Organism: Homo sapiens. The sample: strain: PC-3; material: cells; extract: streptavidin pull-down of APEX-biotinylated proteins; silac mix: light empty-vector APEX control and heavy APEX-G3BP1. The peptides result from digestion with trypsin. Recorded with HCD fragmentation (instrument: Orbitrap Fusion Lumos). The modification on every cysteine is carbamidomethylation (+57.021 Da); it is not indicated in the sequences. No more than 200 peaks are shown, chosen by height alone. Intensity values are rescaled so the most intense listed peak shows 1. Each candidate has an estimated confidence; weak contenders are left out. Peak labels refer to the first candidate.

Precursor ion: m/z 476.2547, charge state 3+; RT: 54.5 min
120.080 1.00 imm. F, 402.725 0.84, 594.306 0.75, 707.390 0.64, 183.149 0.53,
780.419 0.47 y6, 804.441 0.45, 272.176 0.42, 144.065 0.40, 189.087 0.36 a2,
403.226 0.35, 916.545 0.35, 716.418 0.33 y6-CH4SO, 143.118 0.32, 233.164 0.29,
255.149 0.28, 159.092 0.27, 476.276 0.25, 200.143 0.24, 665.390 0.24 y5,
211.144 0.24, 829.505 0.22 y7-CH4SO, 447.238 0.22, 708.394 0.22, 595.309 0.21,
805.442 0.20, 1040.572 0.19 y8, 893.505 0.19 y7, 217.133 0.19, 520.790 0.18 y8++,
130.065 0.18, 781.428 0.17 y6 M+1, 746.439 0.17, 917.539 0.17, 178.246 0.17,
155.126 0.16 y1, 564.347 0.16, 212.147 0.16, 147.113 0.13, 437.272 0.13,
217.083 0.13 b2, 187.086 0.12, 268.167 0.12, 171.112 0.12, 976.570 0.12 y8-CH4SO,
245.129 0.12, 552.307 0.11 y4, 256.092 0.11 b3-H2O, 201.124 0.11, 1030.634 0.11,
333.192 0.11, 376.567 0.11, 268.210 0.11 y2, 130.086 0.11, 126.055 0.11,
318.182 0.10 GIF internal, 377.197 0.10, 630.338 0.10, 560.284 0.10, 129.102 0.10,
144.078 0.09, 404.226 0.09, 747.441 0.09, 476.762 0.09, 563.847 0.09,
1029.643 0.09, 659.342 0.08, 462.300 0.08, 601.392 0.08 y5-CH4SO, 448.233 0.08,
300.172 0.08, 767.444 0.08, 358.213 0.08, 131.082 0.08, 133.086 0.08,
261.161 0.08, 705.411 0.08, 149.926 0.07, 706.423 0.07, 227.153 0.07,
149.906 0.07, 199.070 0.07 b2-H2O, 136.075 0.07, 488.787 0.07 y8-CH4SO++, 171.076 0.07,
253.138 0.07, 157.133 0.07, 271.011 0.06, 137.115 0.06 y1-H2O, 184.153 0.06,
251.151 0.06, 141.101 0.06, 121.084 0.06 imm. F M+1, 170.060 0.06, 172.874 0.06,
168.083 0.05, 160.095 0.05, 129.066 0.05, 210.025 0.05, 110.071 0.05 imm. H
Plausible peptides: {"DTGIFLDLM(ox)HLK(+8)": "90%", "DTGIFLDLMH(ox)LK(+8)": "5%"}
Same sequence; the site is what is uncertain.
Calculated mass: 1425.7417 Da
Mass error: +0.4 ppm
Matched intensity: 26%
Bonds covered: 8 of 11
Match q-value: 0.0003
Residues the ladder does not order: D1-T2, G3-I4, M9-H10